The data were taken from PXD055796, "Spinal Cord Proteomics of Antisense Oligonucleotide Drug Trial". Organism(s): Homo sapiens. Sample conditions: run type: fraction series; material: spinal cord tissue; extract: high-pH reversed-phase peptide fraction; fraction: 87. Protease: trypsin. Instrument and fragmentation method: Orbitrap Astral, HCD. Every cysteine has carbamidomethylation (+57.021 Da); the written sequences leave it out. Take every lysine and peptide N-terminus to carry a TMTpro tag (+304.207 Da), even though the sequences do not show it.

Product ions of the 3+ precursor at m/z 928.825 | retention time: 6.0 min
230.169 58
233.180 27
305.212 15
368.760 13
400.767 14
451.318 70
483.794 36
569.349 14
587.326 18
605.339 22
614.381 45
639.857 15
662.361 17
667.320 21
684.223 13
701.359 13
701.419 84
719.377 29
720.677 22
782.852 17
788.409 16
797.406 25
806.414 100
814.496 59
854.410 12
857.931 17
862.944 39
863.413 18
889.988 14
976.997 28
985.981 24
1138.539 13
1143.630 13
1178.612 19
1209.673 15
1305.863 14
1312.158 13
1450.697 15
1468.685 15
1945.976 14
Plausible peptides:
1) KNDQDNNSSMIDISYK (prob. 99%)
Bonds covered: 9 of 15
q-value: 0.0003
Protein: Intermembrane lipid transfer protein VPS13C (VPS13C, Q709C8)
Residues: 2018-2033
Precursor neutral mass: 2783.453 Da
Residues whose order the peaks leave open: K1-D3, Q4-D5, M10-D12
Fragment assignments: 305.212 cleaved tag, 451.318 y1, 483.794 b3^2+, 587.326 y7^2+, 605.339 b5^2+, 614.381 y2, 662.361 b6^2+, 701.419 y3, 719.377 b7^2+, 788.409 y11^2+, 797.406 b9-H2O^2+, 806.414 b9^2+, 814.496 y4, 862.944 b10-H2O^2+, 863.413 b10-NH3^2+, 976.997 b12-H2O^2+, 985.981 b12^2+, 1209.673 b5